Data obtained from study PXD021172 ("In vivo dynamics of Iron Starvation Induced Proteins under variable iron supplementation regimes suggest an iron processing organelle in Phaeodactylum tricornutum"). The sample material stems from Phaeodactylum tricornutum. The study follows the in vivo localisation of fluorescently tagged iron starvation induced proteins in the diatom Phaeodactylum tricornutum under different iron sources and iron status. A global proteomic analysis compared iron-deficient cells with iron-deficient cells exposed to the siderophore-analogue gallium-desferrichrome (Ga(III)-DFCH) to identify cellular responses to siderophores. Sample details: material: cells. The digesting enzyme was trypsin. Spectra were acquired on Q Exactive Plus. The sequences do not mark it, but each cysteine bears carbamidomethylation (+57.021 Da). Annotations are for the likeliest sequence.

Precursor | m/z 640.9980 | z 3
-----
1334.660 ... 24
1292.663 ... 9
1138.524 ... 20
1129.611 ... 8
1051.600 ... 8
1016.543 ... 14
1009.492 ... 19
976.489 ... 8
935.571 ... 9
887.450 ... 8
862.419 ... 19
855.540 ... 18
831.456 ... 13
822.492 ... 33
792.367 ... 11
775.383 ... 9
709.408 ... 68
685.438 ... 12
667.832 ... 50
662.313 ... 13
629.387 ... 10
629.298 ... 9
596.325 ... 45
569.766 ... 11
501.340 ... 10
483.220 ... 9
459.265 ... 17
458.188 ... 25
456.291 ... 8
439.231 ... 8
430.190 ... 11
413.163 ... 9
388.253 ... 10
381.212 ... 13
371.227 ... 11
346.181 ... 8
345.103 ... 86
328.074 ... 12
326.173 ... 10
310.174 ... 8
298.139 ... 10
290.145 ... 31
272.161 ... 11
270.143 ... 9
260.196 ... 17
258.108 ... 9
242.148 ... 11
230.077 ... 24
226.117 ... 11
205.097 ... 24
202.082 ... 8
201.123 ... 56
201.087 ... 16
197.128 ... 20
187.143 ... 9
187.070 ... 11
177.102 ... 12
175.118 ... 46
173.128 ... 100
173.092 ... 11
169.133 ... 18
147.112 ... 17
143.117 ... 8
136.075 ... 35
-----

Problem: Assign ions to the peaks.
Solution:
147.11,y1 +K
260.20,y2 +I
388.25,y3 +Q
501.34,y4 +I
629.39,y5 +Q
831.46,y7 +SD
1016.54,y9 +AN
1129.61,y10 +L
1292.66,y11 +Y
887.45,y16(2+)
205.10,b2 +FG
629.30,b6
792.37,b7 +Y
976.49,b9 +LA
371.23,y3-NH3
177.10,a2
136.08,immonium Y

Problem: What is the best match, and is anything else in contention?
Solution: FGVTSHYLANSDQIQIK
Probability correct: 0.99
Probable co-eluting peptide: SLAEGEPVEFSIKEDDR [z=3] - y1 175.12, b2 201.12, b3 272.16, y2 290.15, y5 662.31, y7 862.42, y8 1009.49, y11 1334.66